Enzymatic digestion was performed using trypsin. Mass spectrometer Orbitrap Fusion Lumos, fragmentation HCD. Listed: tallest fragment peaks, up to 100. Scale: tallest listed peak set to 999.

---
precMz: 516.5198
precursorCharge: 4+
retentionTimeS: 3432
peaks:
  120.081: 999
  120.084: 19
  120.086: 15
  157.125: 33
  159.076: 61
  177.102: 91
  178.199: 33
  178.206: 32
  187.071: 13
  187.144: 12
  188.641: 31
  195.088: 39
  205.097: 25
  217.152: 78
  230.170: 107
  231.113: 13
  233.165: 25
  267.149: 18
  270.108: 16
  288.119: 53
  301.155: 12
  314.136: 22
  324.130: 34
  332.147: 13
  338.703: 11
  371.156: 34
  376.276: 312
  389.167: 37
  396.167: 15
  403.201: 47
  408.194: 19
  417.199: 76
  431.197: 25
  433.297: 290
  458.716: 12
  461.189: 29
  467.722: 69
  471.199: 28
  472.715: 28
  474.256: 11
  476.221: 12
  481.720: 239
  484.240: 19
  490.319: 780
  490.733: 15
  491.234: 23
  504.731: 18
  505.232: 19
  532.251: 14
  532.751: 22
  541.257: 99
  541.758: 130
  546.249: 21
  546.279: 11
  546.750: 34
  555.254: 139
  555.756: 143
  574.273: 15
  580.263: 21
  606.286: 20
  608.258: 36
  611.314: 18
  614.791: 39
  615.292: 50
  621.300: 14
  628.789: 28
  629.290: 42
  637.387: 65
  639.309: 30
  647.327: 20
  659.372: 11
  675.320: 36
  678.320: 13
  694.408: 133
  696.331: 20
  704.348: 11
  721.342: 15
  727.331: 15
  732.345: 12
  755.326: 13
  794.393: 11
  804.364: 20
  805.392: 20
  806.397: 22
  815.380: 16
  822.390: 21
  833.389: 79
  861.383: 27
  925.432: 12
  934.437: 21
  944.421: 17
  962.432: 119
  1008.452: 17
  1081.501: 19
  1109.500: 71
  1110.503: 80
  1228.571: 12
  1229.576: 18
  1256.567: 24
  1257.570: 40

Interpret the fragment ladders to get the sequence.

The precursor appears at m/z 516.5198 with charge 4+; its neutral mass is 2062.050 Da.

Reading the y ions from the C-terminus, with water plus a proton (19.018) as the start:
y1 376.276: +357.258 = K(+229.16)
y2 433.297: +57.021 = G
y3 490.319: +57.022 = G
y4 637.387: +147.068 = F
y5 694.408: +57.021 = G
MH+ exceeds the last y ion by 1368.65, corresponding to residues left unassigned

b ladder as read from the N-terminus, with a proton (1.007) as the base:
b2 159.076: +158.069 = a gap that fits A + S, or G + T (order open)
b3 288.119: +129.043 = E
b4 389.167: +101.048 = T
b6 639.309: +250.142 = a gap that fits H + L/I (order open)
b7 696.331: +57.022 = G
b8 833.389: +137.058 = H
b9 962.432: +129.043 = E
b10 1109.500: +147.068 = F
b11 1256.567: +147.067 = F

From b 1256.567, y 694.408 and the neutral mass: 113.09 = L/I

Combined: (158.069 Da)ET(250.142 Da)GHEFFLGFGGK[+229.1629]. These steps give only the mass of each gap. Mass does not tell L from I, so L stands for either.

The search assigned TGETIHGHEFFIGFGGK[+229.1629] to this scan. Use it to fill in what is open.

- TG: calculated 158.069, observed 158.069
- IH: calculated 250.143, observed 250.142
Total: 2062.048 Da calculated, 2062.050 Da from the precursor.

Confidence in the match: near certain
Assignments: 376.276 is y1 +K[+229.1629], 188.641 is y1++, 433.297 is y2 +G, 217.152 is y2++, 490.319 is y3 +G, 637.387 is y4 +F, 694.408 is y5 +G, 159.076 is b2 +TG, 288.119 is b3 +E, 389.167 is b4 +T, 639.309 is b6 +IH, 696.331 is b7 +G, 833.389 is b8 +H, 417.199 is b8++, 962.432 is b9 +E, 481.720 is b9++, 1109.500 is b10 +F, 555.254 is b10++, 1256.567 is b11 +F, 628.789 is b11++, 270.108 is b3-H2O, 371.156 is b4-H2O, 484.240 is b5-H2O, 621.300 is b6-H2O, 678.320 is b7-H2O, 815.380 is b8-H2O, 408.194 is b8-H2O++, 944.421 is b9-H2O, 472.715 is b9-H2O++, 546.249 is b10-H2O++, 611.314 is a6, 805.392 is a8, 934.437 is a9, 1081.501 is a10, 1228.571 is a11, 177.102 is int(GF-CO), 187.071 is int(GE), 195.088 is int(HG), 205.097 is int(GF), 324.130 is int(GHE), 332.147 is int(HGH), 461.189 is int(HGHE), 471.199 is int(GHEF), 120.081 is imm. F, 230.170 is tag ion, 555.756 is b10++ iso1, 629.290 is b11++ iso1, 1110.503 is b10 iso1